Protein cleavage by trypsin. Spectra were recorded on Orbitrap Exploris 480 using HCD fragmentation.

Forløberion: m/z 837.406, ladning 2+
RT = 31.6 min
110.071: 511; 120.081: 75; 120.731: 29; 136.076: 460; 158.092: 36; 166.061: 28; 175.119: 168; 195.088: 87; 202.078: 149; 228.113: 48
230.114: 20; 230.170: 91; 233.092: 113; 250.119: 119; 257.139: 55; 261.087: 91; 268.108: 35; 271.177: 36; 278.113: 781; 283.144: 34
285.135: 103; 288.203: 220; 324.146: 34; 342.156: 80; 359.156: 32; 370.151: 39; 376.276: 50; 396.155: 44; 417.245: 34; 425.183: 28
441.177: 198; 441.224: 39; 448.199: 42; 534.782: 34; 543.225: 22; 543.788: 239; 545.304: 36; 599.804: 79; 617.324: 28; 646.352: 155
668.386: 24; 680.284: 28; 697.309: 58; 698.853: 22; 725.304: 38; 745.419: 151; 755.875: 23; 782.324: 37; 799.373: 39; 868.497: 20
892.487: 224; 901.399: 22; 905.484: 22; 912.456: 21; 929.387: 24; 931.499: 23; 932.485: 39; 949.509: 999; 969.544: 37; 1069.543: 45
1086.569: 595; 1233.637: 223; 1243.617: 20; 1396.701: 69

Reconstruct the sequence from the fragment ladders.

Neutral precursor mass: 1672.797 Da, from m/z 837.406 at charge 2+.

y ions: C-terminus first, starting mass water plus a proton (19.018):
y1 175.119: +156.101 = R
y2 288.203: +113.084 = L/I
y3 417.245: +129.042 = E
y4 545.304: +128.059 = Q
y5 646.352: +101.048 = T
y6 745.419: +99.067 = V
y7 892.487: +147.068 = F
y8 949.509: +57.022 = G
y9 1086.569: +137.060 = H
y10 1233.637: +147.068 = F
y11 1396.701: +163.064 = Y
MH+ exceeds the last y ion by 277.10, corresponding to a gap that may be N + Y (this step gives no order)

b fragments, read from the N-terminus, starting with one proton (1.007):
b2 278.113: +277.106 = a gap that may be N + Y (this step gives no order)
b3 441.177: +163.064 = Y
b5 725.304: +284.127 = a gap that may be F + H (this step gives no order)
b6 782.324: +57.020 = G
b7 929.387: +147.063 = F

Putting the steps together: [gap 277.106]YFHGFVTQELR. This is not a full sequence. Any L could be I.

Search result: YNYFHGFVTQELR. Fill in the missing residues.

YN accounts for the 277.106 gap (calc. 277.106).
Calculated mass 1672.800 Da; observed 1672.797 Da.

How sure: 99%
Fragment annotation:
imm(H): 110.071
imm(F): 120.081
imm(Y): 136.076
y1-17: 158.092
y1: 175.119
HG internal: 195.088
TQ internal: 230.114
a2: 250.119
FH-28 internal: 257.139
b2-17: 261.087
y2-17: 271.177
b2: 278.113
FH internal: 285.135
y2: 288.203
FHG internal: 342.156
TQE internal: 359.156
y3: 417.245
NYF internal: 425.183
b3: 441.177
HGFV internal: 441.224
YFH internal: 448.199
y9-18^2: 534.782
y9^2: 543.788
y4: 545.304
y10^2: 617.324
y5: 646.352
a5: 697.309
y11^2: 698.853
b5: 725.304
y6: 745.419
y12^2: 755.875
b6: 782.324
y7: 892.487
a7: 901.399
b7: 929.387
y8-18: 931.499
y8-17: 932.485
y8: 949.509
y9-17: 1069.543
y9: 1086.569
y10: 1233.637
y11: 1396.701